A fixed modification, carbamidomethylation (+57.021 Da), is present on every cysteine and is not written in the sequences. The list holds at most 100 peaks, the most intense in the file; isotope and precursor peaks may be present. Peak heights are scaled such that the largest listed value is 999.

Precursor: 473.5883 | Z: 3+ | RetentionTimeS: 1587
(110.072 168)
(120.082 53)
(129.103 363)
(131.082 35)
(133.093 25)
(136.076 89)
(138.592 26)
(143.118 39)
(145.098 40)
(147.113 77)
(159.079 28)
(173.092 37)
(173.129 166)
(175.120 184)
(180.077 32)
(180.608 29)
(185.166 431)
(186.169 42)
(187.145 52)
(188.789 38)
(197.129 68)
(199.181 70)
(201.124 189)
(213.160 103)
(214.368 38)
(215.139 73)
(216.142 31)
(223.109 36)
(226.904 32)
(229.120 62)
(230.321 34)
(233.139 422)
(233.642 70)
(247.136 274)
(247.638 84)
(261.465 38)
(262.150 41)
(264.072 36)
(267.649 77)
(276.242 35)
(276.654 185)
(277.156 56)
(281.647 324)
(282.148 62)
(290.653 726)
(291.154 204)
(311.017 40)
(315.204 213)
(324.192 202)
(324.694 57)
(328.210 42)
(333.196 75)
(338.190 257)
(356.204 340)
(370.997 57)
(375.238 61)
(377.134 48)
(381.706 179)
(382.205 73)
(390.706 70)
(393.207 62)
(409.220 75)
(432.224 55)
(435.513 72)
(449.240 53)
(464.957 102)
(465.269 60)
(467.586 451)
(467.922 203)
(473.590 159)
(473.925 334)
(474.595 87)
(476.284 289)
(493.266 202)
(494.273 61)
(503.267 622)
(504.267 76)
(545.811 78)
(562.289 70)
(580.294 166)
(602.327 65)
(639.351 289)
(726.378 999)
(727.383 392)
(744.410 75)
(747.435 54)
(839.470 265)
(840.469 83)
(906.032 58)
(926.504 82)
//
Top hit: [Acetyl]-KGQHSISYTLSR
Match confidence: 0.90
Modifications: acetylation on the N-terminus; Elemental formula: C61H99N19O20; Calculated mass: 1417.7314 Da; Mass error: +8.2 ppm; Matched intensity: 49%; Bonds covered: 8 of 11; Protein's organism: Homo sapiens; Observed mass: 1417.743 Da; Stretches of unproven order: K1-H4
Fragment matches:
ion	m/z
imm. H	110.072
imm. Y	136.076
a1	143.118
y1	175.120
b4^2	247.136
b4^2+i	247.638
y2	262.150
b5-18^2	281.647
b5-18^2+i	282.148
b5^2	290.653
b5^2+i	291.154
b3-18	338.190
y3	375.238
b7-18^2	381.706
b7-18^2+i	382.205
b7^2	390.706
precursor-18^3	467.586
precursor-18^3+i	467.922
precursor^3	473.590
y4	476.284
b5	580.294
y5	639.351
y6	726.378
y6+i	727.383
y7	839.470
y7+i	840.469
y8	926.504

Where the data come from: Sample: Homo sapiens. The peptide ions were fragmented by HCD.